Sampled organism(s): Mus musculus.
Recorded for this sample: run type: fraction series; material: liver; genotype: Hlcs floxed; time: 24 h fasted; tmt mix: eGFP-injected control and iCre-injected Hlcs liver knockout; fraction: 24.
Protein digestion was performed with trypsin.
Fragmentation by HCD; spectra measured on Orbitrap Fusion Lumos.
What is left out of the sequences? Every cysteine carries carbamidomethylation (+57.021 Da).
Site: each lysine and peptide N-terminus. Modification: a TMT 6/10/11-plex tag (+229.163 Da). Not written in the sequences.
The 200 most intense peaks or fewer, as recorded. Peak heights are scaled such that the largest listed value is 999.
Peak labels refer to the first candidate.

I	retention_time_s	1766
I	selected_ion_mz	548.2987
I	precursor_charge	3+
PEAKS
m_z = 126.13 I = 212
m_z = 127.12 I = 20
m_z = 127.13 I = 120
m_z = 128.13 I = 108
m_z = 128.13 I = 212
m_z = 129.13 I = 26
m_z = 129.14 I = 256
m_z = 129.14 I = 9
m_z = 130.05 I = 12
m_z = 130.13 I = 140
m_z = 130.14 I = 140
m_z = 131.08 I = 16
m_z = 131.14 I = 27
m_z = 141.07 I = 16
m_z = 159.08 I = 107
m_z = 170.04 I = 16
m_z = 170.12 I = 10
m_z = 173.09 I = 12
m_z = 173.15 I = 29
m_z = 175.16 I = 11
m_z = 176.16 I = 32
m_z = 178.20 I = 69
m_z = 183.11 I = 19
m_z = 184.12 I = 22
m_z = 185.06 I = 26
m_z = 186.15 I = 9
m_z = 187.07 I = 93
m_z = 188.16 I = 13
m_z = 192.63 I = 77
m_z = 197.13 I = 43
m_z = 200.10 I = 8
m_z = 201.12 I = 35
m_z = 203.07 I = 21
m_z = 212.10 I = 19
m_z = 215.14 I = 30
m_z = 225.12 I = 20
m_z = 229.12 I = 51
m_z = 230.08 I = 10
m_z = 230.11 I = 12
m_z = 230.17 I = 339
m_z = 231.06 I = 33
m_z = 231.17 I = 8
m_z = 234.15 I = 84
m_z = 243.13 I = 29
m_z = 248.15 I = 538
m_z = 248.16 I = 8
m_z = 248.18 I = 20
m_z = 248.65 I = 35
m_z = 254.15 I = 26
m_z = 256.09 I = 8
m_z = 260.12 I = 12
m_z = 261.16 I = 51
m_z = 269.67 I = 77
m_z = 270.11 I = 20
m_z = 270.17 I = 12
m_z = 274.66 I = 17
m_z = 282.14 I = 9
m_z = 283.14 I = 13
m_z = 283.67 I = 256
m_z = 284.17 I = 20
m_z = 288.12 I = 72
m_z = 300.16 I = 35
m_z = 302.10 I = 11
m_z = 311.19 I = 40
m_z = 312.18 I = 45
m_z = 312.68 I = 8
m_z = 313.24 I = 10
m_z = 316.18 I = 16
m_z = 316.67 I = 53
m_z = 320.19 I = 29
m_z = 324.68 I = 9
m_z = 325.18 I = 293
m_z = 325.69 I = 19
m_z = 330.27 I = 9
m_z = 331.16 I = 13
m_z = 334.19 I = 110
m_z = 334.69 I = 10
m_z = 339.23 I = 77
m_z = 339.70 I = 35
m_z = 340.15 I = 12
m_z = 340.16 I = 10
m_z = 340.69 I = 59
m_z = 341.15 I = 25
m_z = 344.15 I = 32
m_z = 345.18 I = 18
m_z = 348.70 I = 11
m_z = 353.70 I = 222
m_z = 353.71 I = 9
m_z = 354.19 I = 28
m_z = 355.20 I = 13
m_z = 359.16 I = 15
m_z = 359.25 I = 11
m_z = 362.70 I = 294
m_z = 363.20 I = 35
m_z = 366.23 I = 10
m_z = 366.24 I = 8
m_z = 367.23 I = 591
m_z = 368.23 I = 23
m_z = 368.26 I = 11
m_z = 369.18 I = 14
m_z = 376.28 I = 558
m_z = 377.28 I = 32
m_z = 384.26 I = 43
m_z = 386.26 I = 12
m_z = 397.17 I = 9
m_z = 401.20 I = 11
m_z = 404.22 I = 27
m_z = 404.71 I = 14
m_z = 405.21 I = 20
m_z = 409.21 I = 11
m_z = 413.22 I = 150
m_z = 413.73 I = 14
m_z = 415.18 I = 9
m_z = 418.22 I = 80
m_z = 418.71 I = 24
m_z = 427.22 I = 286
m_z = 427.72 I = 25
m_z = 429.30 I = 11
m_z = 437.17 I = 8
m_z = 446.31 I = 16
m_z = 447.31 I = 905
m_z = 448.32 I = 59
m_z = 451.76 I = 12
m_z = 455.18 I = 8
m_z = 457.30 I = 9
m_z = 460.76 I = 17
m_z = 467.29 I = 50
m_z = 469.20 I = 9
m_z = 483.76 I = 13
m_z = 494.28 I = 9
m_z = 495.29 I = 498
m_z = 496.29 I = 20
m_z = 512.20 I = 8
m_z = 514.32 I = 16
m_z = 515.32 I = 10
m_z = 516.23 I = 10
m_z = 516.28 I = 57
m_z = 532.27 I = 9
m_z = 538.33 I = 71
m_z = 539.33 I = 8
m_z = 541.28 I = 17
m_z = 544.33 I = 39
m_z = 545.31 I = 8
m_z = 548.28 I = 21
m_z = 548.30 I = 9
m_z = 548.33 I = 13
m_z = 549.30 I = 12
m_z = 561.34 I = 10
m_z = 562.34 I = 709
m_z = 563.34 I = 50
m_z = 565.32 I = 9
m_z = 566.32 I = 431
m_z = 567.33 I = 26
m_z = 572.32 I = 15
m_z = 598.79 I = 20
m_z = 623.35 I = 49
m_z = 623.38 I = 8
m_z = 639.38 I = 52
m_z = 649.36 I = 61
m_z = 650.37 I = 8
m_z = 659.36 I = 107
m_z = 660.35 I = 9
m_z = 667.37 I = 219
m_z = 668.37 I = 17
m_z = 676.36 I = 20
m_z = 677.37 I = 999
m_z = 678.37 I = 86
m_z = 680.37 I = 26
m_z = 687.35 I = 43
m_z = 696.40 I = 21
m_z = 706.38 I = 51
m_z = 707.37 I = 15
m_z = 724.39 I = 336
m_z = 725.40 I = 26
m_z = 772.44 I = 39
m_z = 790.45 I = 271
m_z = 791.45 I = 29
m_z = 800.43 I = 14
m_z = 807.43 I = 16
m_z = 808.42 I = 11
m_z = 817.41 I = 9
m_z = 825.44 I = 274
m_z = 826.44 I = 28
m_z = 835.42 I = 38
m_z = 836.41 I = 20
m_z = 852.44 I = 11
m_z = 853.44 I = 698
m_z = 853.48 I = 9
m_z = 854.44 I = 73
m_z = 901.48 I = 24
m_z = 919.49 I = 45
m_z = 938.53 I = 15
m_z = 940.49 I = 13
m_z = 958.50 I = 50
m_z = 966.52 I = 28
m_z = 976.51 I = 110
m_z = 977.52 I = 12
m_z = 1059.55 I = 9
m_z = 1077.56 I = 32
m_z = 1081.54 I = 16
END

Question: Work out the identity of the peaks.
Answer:
m/z 376.28: y1
m/z 447.31: y2
m/z 562.34: y3
m/z 677.37: y4
m/z 790.45: y5
m/z 919.49: y6
m/z 976.51: y7
m/z 1077.56: y8
m/z 367.23: b1
m/z 184.12: b1^2
m/z 495.29: b2
m/z 248.15: b2^2
m/z 566.32: b3
m/z 283.67: b3^2
m/z 667.37: b4
m/z 334.19: b4^2
m/z 724.39: b5
m/z 362.70: b5^2
m/z 853.44: b6
m/z 427.22: b6^2
m/z 966.52: b7
m/z 483.76: b7^2
m/z 1081.54: b8
m/z 541.28: b8^2
m/z 598.79: b9^2
m/z 359.25: y1-17
m/z 429.30: y2-18
m/z 544.33: y3-18
m/z 545.31: y3-17
m/z 659.36: y4-18
m/z 772.44: y5-18
m/z 901.48: y6-18
m/z 958.50: y7-18
m/z 1059.55: y8-18
m/z 274.66: b3-18^2
m/z 649.36: b4-18
m/z 325.18: b4-18^2
m/z 706.38: b5-18
m/z 707.37: b5-17
m/z 353.70: b5-18^2
m/z 354.19: b5-17^2
m/z 835.42: b6-18
m/z 836.41: b6-17
m/z 418.22: b6-18^2
m/z 418.71: b6-17^2
m/z 532.27: b8-18^2
m/z 339.23: a1
m/z 467.29: a2
m/z 538.33: a3
m/z 639.38: a4
m/z 696.40: a5
m/z 825.44: a6
m/z 938.53: a7
m/z 131.08: internal TG-28
m/z 141.07: internal TG-18
m/z 159.08: internal TG
m/z 173.09: internal AT
m/z 187.07: internal GE
m/z 200.10: internal QA
m/z 201.12: internal LD-28
m/z 203.07: internal DD-28
m/z 212.10: internal ATG-18
m/z 215.14: internal EL-28
m/z 225.12: internal EL-18
m/z 229.12: internal LD
m/z 230.11: internal ATG
m/z 231.06: internal DD
m/z 243.13: internal EL
m/z 270.11: internal TGE-18
m/z 282.14: internal GEL-18
m/z 288.12: internal TGE
m/z 300.16: internal GEL
m/z 302.10: internal DDA
m/z 344.15: internal LDD
m/z 359.16: internal ATGE
m/z 401.20: internal TGEL
m/z 415.18: internal GELD
m/z 230.17: whole tag
m/z 126.13: reporter ion
m/z 127.12: reporter ion
m/z 127.13: reporter ion
m/z 128.13: reporter ion
m/z 128.13: reporter ion
m/z 129.13: reporter ion
m/z 129.14: reporter ion
m/z 129.14: reporter ion
m/z 130.13: reporter ion
m/z 130.14: reporter ion
m/z 131.14: reporter ion
m/z 231.17: whole tag M+1
m/z 248.65: b2^2 M+1
m/z 284.17: b3^2 M+1
m/z 325.69: b4-18^2 M+1
m/z 334.69: b4^2 M+1
m/z 363.20: b5^2 M+1
m/z 368.23: b1 M+1
m/z 377.28: y1 M+1
m/z 427.72: b6^2 M+1
m/z 448.32: y2 M+1
m/z 496.29: b2 M+1
m/z 539.33: a3 M+1
m/z 563.34: y3 M+1
m/z 567.33: b3 M+1
m/z 650.37: b4-18 M+1
m/z 668.37: b4 M+1
m/z 678.37: y4 M+1
m/z 725.40: b5 M+1
m/z 791.45: y5 M+1
m/z 826.44: a6 M+1
m/z 854.44: b6 M+1
m/z 977.52: y7 M+1

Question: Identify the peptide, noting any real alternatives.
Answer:
1. HQATGELDDAK (secure)

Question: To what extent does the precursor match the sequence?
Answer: Compared with the calculated m/z (548.2982), the error amounts to +0.9 ppm.

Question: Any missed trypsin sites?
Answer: There are none.

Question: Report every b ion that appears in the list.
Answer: b1, b2, b3, b4, b5, b6, b7, b8 and b9.

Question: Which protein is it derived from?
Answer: von Willebrand factor A domain-containing protein 8 (Vwa8, Q8CC88), residues 1673 to 1683.